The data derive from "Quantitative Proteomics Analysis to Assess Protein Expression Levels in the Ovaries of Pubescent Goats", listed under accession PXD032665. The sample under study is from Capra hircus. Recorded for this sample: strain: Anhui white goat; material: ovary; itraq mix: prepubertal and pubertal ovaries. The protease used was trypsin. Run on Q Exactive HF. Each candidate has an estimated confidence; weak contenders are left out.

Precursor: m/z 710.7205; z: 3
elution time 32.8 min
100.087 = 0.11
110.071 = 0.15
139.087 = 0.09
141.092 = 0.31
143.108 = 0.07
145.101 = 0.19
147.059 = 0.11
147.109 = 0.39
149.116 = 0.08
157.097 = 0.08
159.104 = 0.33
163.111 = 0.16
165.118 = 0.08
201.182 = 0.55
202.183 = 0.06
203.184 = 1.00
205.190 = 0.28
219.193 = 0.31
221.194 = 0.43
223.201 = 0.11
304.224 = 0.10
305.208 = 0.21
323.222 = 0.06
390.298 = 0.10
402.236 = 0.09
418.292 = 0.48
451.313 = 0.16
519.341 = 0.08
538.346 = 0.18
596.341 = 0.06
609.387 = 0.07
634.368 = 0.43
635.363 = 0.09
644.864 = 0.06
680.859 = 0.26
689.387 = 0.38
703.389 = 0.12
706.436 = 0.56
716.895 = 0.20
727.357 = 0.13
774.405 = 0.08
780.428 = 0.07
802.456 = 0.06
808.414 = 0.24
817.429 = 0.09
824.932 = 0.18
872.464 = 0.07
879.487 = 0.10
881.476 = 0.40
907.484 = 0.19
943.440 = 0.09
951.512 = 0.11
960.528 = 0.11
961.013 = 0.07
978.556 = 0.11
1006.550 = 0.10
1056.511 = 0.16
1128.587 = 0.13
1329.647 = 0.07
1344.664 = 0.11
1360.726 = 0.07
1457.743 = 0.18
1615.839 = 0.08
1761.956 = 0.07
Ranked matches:
1) (+304.21)-LTDC(+71.04)VVM(+15.99)RDPASK(+304.21), probability 90%
Modified residues: an iTRAQ 8-plex tag on the N-terminus, propionamide on C4, oxidation on M7 and an iTRAQ 8-plex tag on K13 | Elemental formula: C76[13C]14H156N24[15N]2O28S2 | Error: -1.8 ppm | Share of listed intensity explained: 31% | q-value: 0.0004 | Neutral mass: 2129.140 Da | Order taken from the database: M7-D9
Identified fragments:
100.087 = 0.11 (unassigned)
110.071 = 0.15 (unassigned)
139.087 = 0.09 (unassigned)
141.092 = 0.31 (unassigned)
143.108 = 0.07 (unassigned)
145.101 = 0.19 (unassigned)
147.059 = 0.11 (unassigned)
147.109 = 0.39 (unassigned)
149.116 = 0.08 (unassigned)
157.097 = 0.08 (unassigned)
159.104 = 0.33 (unassigned)
163.111 = 0.16 (unassigned)
165.118 = 0.08 (unassigned)
201.182 = 0.55 (unassigned)
202.183 = 0.06 (unassigned)
203.184 = 1.00 (unassigned)
205.190 = 0.28 (unassigned)
219.193 = 0.31 (unassigned)
221.194 = 0.43 (unassigned)
223.201 = 0.11 (unassigned)
304.224 = 0.10 (unassigned)
305.208 = 0.21 (cleaved tag)
323.222 = 0.06 (unassigned)
390.298 = 0.10 (a(1))
402.236 = 0.09 (y(5)-H2O++)
418.292 = 0.48 (b(1))
451.313 = 0.16 (y(1))
519.341 = 0.08 (b(2))
538.346 = 0.18 (y(2))
596.341 = 0.06 (unassigned)
609.387 = 0.07 (y(3))
634.368 = 0.43 (b(3))
635.363 = 0.09 (unassigned)
644.864 = 0.06 (unassigned)
680.859 = 0.26 (unassigned)
689.387 = 0.38 (p-CH4SO+++)
703.389 = 0.12 (unassigned)
706.436 = 0.56 (y(4))
716.895 = 0.20 (unassigned)
727.357 = 0.13 (unassigned)
774.405 = 0.08 (unassigned)
780.428 = 0.07 (unassigned)
802.456 = 0.06 (unassigned)
808.414 = 0.24 (b(4))
817.429 = 0.09 (unassigned)
824.932 = 0.18 (unassigned)
872.464 = 0.07 (unassigned)
879.487 = 0.10 (a(5))
881.476 = 0.40 (unassigned)
907.484 = 0.19 (b(5))
943.440 = 0.09 (unassigned)
951.512 = 0.11 (unassigned)
960.528 = 0.11 (y(6)-NH3)
961.013 = 0.07 (unassigned)
978.556 = 0.11 (a(6))
1006.550 = 0.10 (b(6))
1056.511 = 0.16 (unassigned)
1128.587 = 0.13 (unassigned)
1329.647 = 0.07 (unassigned)
1344.664 = 0.11 (unassigned)
1360.726 = 0.07 (unassigned)
1457.743 = 0.18 (unassigned)
1615.839 = 0.08 (b(12)-CH4SO)
1761.956 = 0.07 (unassigned)